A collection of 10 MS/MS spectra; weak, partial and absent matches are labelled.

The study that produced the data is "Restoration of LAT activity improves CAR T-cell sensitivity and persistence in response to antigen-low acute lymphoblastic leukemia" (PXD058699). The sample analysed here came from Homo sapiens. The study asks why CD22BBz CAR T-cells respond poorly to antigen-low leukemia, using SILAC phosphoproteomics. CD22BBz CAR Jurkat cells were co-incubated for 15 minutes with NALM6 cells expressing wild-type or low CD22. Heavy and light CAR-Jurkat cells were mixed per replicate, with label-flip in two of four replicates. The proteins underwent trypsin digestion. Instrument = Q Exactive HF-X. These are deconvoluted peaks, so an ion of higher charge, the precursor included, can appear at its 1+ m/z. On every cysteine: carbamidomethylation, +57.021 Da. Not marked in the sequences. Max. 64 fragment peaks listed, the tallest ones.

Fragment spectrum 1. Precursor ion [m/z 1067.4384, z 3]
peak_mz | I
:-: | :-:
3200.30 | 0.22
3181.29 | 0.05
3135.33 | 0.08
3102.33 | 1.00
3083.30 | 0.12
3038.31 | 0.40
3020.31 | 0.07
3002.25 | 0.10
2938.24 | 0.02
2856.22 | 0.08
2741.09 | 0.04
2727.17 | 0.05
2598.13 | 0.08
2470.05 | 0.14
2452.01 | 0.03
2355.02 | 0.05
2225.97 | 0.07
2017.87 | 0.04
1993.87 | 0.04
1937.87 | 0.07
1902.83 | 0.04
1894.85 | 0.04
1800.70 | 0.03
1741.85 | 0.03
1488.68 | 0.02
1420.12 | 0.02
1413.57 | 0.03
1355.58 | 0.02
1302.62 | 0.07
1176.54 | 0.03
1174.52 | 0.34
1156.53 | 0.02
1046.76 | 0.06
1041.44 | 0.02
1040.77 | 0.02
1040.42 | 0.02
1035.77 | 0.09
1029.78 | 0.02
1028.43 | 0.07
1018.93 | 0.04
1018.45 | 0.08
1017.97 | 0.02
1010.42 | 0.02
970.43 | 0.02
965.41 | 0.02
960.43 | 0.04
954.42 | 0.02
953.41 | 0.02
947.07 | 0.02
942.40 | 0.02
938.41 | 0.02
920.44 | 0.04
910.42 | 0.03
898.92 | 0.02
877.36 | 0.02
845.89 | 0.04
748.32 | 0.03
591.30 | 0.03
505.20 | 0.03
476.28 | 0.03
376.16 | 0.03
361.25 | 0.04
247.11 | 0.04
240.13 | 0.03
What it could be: {"VM(+15.99)EEKDEYS(+79.97)SSETTGEKPEQNDDDTIK": "55%", "VM(+15.99)EEKDEYSSS(+79.97)ETTGEKPEQNDDDTIK": "20%", "VM(+15.99)EEKDEYSS(+79.97)SETTGEKPEQNDDDTIK": "20%"}
Same sequence; the site is what is uncertain.
From protein: Biorientation of chromosomes in cell division protein 1-like 1 (BOD1L1, Q8NFC6)
Fragment ions, taking the likeliest candidate: 247.11 = b2; 361.25 = y3; 376.16 = b3; 476.28 = y4; 505.20 = b4; 591.30 = y5; 748.32 = b6; 845.89 = y15(2+); 877.36 = b7; 910.42 = y16(2+); 1040.42 = b8; 1156.53 = y10-H2O; 1174.52 = y10; 1302.62 = y11; 1488.68 = y13; 1800.70 = b16-H3PO4; 1993.87 = y18; 2225.97 = y20-H3PO4; 2355.02 = y21-H3PO4; 2470.05 = y22-H3PO4; 2598.13 = y23-H3PO4; 2727.17 = y24-H3PO4; 2856.22 = y25-H3PO4; 3200.30 = parent

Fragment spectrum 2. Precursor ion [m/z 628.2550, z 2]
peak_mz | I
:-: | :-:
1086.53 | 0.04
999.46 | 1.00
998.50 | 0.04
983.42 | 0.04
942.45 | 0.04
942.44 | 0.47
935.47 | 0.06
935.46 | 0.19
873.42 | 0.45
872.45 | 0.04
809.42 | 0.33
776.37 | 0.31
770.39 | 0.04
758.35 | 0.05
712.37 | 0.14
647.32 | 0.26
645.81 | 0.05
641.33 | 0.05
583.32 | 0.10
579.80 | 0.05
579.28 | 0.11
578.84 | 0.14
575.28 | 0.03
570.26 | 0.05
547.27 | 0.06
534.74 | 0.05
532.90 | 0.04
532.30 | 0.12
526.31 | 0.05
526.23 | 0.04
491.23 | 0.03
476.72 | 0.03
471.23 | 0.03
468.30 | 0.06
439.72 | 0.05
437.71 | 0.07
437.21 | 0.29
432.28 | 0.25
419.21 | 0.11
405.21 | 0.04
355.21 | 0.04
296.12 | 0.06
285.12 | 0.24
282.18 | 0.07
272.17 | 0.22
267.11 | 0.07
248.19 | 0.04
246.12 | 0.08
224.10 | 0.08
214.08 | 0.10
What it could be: {"HES(+79.97)QM(+15.99)DSVVK": "60%"}
Fragment ions: 267.11 = b2; 432.28 = y4; 579.28 = parent-H3PO4(2+)

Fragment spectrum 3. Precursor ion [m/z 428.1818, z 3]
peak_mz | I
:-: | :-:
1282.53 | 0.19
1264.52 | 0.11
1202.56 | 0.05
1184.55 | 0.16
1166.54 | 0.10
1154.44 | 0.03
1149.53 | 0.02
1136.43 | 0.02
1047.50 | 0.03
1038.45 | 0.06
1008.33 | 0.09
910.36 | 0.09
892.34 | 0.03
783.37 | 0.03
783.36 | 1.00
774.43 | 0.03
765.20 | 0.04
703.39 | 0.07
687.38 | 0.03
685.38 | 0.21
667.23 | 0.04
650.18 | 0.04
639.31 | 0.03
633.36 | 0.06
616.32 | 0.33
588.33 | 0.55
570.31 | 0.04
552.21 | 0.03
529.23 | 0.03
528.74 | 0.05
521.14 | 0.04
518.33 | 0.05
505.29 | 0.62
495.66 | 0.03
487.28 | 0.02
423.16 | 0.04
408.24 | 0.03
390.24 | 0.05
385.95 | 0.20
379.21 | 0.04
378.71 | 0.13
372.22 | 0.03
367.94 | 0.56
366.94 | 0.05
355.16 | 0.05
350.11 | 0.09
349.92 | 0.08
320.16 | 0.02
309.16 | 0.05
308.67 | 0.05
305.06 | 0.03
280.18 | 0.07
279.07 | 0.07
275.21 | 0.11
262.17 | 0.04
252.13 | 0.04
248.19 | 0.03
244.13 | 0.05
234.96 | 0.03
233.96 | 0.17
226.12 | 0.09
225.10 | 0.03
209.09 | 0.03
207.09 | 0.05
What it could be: {"HS(+79.97)SEEDKDKK": "75%", "HSS(+79.97)EEDKDKK": "20%"}
Same sequence; the site is what is uncertain.
From protein: Serine/threonine-protein kinase PRP4 homolog (PRP4K, Q13523)
Fragment ions, taking the likeliest candidate: 207.09 = b2-H3PO4; 275.21 = y2; 305.06 = b2; 308.67 = y5-NH3(2+); 372.22 = y3-H2O; 390.24 = y3; 423.16 = b4-H3PO4; 495.66 = b8-H2O(2+); 518.33 = y4; 521.14 = b4; 552.21 = b5-H3PO4; 616.32 = y5-NH3; 633.36 = y5; 650.18 = b5; 667.23 = b6-H3PO4; 765.20 = b6; 910.36 = b8-H3PO4; 1008.33 = b8; 1038.45 = b9-H3PO4; 1047.50 = y9-H3PO4; 1136.43 = b9; 1282.53 = parent

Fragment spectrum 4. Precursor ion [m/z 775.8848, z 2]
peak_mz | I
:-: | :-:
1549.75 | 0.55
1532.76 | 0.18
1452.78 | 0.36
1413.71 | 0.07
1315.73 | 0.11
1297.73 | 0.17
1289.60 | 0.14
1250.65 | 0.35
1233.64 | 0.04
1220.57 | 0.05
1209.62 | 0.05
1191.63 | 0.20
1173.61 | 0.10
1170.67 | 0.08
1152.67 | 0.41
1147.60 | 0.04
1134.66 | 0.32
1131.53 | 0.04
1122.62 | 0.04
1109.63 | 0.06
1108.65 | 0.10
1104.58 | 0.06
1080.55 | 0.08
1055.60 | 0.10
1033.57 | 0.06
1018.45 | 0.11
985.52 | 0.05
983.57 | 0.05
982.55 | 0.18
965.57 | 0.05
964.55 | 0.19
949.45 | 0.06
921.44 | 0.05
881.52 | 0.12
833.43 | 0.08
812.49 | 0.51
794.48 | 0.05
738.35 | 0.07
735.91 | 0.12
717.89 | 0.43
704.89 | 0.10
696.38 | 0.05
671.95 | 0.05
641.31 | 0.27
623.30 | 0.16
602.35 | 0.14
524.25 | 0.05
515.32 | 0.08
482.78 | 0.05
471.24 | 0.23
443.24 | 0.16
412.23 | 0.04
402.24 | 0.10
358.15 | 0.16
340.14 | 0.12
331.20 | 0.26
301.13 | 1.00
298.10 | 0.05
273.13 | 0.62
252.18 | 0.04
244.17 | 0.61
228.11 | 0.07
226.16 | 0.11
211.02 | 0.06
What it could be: {"HYGITS(+79.97)PISLASPK": "80%", "HYGIT(+79.97)SPISLASPK": "20%"}
Same sequence; the site is what is uncertain.
From protein: Poly(A) polymerase gamma (PAPOLG, Q9BWT3)
Fragment ions, taking the likeliest candidate: 226.16 = y2-H2O; 244.17 = y2; 273.13 = a2; 301.13 = b2; 331.20 = y3; 340.14 = b3-H2O; 358.15 = b3; 402.24 = y4; 443.24 = a4; 471.24 = b4; 515.32 = y5; 602.35 = y6; 641.31 = b6-H3PO4; 738.35 = b7-H3PO4; 794.48 = y8-H2O; 812.49 = y8; 881.52 = y9-H3PO4; 982.55 = y10-H3PO4; 1018.45 = b9-H2O; 1080.55 = y10; 1131.53 = b10-H2O; 1152.67 = y12-H3PO4; 1209.62 = b12-H3PO4; 1220.57 = b11; 1250.65 = y12; 1289.60 = b12-H2O; 1315.73 = y13-H3PO4; 1413.71 = y13

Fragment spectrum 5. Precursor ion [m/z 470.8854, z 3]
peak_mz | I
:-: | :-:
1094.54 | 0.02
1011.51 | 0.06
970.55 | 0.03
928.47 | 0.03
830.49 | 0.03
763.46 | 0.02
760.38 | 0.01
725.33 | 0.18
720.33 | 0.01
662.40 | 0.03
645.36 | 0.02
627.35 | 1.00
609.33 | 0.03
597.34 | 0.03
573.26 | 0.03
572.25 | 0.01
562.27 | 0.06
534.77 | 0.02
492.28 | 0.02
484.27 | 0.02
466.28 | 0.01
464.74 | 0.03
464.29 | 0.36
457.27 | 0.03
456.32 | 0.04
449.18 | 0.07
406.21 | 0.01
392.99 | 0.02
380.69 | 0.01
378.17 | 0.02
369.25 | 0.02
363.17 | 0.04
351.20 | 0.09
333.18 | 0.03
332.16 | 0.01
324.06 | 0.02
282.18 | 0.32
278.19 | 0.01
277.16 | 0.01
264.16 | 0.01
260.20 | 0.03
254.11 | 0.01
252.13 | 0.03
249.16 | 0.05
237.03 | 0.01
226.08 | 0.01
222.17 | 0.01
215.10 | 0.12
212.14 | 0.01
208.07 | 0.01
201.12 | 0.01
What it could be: {"LSTT(+79.97)PAHS(+79.97)PVLK": "50%", "LST(+79.97)TPAHS(+79.97)PVLK": "25%", "LS(+79.97)TTPAHS(+79.97)PVLK": "10%"}
Same sequence; the site is what is uncertain.
From protein: Angiomotin-like protein 1 (AMOTL1, Q8IY63)
Fragment ions, taking the likeliest candidate: 201.12 = b2; 260.20 = y2; 380.69 = y6(2+); 456.32 = y4; 464.74 = y8(2+); 662.40 = y6-H3PO4; 760.38 = y6; 830.49 = y8-H3PO4; 928.47 = y8; 1011.51 = y9-H3PO4

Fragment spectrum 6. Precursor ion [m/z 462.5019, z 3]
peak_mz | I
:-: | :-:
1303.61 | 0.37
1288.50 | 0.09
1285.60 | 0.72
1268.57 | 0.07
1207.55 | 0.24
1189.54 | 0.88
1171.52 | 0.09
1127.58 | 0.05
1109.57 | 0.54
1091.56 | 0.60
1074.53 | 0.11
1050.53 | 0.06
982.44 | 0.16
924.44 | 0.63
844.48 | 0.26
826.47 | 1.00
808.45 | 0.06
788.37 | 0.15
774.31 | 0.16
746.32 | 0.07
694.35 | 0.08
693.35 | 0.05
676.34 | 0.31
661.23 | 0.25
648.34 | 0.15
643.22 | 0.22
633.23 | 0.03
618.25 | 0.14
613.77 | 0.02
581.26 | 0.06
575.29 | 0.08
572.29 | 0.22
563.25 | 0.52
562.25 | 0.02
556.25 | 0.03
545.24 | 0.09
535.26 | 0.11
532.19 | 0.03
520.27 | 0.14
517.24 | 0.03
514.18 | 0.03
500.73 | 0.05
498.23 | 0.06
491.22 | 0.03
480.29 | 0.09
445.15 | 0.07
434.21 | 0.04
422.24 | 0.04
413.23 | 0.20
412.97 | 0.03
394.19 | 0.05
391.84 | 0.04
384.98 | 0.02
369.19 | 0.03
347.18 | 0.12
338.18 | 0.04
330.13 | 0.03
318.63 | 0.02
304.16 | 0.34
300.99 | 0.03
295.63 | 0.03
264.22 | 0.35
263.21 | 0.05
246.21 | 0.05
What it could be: {"(+42.01)-AST(+79.97)EEQY(+79.97)DLK": "35%", "(+42.01)-AS(+79.97)TEEQY(+79.97)DLK": "15%", "(+42.01)-AS(+79.97)T(+79.97)EEQYDLK": "10%"}
Same sequence; the site is what is uncertain.
Fragment ions, taking the likeliest candidate: 618.25 = y4; 746.32 = y5

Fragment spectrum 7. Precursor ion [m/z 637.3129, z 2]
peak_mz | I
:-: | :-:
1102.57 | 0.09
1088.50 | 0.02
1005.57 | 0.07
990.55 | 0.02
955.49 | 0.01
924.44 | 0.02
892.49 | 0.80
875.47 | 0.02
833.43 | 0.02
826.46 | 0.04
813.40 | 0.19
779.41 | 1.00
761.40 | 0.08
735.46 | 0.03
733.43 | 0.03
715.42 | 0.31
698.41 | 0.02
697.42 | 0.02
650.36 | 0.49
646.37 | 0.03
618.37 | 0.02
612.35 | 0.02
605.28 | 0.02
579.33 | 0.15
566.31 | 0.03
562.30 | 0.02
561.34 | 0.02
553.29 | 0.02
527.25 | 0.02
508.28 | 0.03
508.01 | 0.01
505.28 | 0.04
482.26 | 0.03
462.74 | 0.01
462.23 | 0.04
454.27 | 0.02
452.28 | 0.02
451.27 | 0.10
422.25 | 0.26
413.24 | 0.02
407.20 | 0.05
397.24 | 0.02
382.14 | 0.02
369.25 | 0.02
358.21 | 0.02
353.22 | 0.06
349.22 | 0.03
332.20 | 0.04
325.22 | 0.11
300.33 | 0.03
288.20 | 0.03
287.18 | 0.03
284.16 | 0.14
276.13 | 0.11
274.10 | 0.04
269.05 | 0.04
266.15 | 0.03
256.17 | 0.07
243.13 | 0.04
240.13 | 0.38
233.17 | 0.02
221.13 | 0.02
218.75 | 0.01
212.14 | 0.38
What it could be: {"TS(+79.97)IIEAQYLR": "60%", "T(+79.97)SIIEAQYLR": "40%"}
Same sequence; the site is what is uncertain.
From protein: Protein RRP5 homolog (PDCD11, Q14690)
Fragment ions, taking the likeliest candidate: 243.13 = int(IE); 269.05 = b2; 284.16 = b3-H3PO4; 288.20 = y2; 382.14 = b3; 397.24 = b4-H3PO4; 451.27 = y3; 562.30 = y4-NH3; 579.33 = y4; 650.36 = y5; 761.40 = y6-H2O; 779.41 = y6; 875.47 = y7-NH3; 892.49 = y7; 1005.57 = y8

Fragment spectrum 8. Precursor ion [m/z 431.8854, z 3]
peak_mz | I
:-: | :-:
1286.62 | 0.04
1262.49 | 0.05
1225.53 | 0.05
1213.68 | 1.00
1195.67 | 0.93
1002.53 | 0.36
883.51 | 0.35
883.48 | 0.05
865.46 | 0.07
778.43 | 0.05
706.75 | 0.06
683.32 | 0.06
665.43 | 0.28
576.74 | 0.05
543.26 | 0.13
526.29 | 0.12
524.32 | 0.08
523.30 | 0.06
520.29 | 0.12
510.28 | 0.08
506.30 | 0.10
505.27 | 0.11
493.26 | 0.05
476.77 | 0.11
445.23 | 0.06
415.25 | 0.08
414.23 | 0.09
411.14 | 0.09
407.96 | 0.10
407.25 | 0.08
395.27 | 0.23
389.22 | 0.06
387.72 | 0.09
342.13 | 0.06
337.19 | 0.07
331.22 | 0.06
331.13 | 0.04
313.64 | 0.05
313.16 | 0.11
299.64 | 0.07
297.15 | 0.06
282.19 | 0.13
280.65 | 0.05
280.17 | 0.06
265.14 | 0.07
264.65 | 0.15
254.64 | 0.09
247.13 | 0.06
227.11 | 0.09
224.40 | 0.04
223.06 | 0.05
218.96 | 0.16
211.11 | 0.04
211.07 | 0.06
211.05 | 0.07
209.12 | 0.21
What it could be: {"SRS(+79.97)PLLNDRR": "98%"}
Modified residues: phosphorylation on S3; Matched intensity: 17%; Cleavages seen: 4 of 9; From protein: Serine/threonine-protein kinase PRP4 homolog (PRP4K, Q13523)
Fragment ions: 227.11 = b2-NH3; 280.65 = y4(2+); 313.16 = b3-H3PO4; 331.22 = y2; 337.19 = y5(2+); 411.14 = b3; 476.77 = y8-H3PO4(2+); 523.30 = b5-H3PO4; 543.26 = y4-NH3; 865.46 = b8-H3PO4; 883.51 = y7

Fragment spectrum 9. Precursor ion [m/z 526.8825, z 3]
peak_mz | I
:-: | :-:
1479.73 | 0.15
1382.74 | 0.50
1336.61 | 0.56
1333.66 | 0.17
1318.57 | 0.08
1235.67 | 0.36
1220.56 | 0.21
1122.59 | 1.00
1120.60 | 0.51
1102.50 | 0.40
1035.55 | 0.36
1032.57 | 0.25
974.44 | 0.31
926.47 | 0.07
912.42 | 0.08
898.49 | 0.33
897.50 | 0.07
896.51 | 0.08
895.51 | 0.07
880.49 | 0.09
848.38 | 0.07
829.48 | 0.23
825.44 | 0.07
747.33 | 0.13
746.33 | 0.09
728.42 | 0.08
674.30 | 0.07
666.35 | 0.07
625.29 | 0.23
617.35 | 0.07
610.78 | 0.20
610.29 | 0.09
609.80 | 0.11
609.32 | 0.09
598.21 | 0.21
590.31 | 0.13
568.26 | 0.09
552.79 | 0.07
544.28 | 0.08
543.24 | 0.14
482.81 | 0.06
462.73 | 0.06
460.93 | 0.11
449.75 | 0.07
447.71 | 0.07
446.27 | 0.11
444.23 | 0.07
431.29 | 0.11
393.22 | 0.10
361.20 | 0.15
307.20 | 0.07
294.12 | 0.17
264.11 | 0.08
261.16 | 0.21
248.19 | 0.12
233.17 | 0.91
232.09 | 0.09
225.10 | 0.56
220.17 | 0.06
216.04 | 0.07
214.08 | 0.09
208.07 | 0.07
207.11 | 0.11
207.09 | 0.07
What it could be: {"GSSFQSGRDDT(+79.97)WR": "95%", "GSSFQS(+79.97)GRDDTWR": "5%"}
Same sequence; the site is what is uncertain.
Modified residues: phosphorylation on T11; Matched intensity: 17%; Cleavages seen: 2 of 12; From protein: Exocyst complex component 2 (EXOC2, Q96KP1)
Fragment ions, taking the likeliest candidate: 214.08 = b3-H2O; 232.09 = b3; 361.20 = y2; 444.23 = y3-H3PO4; 625.29 = y10-H3PO4(2+); 674.30 = y5-H3PO4; 974.44 = y8-H3PO4; 1102.50 = y9-H3PO4; 1336.61 = y11-H3PO4

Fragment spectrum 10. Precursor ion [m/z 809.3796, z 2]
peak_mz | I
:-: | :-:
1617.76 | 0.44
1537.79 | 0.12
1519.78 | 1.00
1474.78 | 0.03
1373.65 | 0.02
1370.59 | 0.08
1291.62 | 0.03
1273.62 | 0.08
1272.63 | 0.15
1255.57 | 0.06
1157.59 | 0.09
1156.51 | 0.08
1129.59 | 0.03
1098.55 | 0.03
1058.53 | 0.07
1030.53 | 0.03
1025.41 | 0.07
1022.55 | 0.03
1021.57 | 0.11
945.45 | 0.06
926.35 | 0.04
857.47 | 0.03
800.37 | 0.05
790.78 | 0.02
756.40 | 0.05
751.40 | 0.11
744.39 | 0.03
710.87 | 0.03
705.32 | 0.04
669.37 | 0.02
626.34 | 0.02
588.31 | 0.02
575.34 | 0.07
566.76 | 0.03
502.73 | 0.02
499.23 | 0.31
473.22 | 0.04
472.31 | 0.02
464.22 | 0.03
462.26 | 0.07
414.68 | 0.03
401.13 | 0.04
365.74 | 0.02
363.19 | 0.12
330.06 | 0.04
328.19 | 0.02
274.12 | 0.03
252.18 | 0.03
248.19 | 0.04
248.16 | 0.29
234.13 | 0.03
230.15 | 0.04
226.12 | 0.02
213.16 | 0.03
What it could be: {"RESGS(+79.97)PYSVLVDTK": "80%", "RES(+79.97)GSPYSVLVDTK": "10%"}
Same sequence; the site is what is uncertain.
From protein: Zinc finger protein 652 (ZNF652, Q9Y2D9)
Fragment ions, taking the likeliest candidate: 213.16 = int(VL); 230.15 = y2-H2O; 248.16 = y2; 328.19 = int(LVD); 363.19 = y3; 462.26 = y4; 473.22 = b9-H3PO4(2+); 499.23 = b5-H3PO4; 575.34 = y5; 800.37 = parent-H2O(2+); 926.35 = b8-H2O; 945.45 = b9-H3PO4; 1021.57 = y9; 1025.41 = b9-H2O; 1058.53 = b10-H3PO4; 1156.51 = b10; 1157.59 = b11-H3PO4; 1255.57 = b11; 1272.63 = b12-H3PO4; 1370.59 = b12; 1617.76 = parent